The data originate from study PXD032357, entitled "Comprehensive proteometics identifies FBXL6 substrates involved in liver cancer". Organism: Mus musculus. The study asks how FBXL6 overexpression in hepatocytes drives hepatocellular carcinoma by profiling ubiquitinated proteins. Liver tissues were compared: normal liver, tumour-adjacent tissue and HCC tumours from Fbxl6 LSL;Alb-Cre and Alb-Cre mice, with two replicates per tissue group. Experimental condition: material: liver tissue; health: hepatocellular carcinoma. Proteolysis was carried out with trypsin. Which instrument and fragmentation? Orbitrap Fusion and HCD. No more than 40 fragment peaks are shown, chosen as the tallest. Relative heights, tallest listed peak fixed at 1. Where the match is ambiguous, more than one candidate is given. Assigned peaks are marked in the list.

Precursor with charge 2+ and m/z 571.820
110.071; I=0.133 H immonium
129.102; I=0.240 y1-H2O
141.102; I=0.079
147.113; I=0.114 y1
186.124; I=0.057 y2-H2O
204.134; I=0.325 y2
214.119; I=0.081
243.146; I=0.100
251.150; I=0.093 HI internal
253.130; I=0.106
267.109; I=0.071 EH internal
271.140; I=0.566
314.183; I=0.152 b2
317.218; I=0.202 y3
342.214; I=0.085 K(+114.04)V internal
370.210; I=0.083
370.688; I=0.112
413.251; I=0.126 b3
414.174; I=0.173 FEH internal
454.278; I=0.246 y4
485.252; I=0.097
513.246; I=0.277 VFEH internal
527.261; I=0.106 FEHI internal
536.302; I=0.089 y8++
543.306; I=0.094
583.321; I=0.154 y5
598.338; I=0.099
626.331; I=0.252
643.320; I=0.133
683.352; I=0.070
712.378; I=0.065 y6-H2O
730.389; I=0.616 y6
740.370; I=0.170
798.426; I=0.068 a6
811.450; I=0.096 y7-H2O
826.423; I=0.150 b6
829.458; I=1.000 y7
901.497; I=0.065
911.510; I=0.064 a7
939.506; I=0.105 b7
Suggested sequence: AK(+114.04)VFEHIGK
Est. probability: 99%
Modifications: a diglycine remnant of ubiquitin on K2
Molecular formula: C52H83N15O14
Calculated mass: 1141.6244 Da
Intensity explained: 70%
Backbone bonds with an ion: 8 of 8
Precursor neutral mass: 1141.625 Da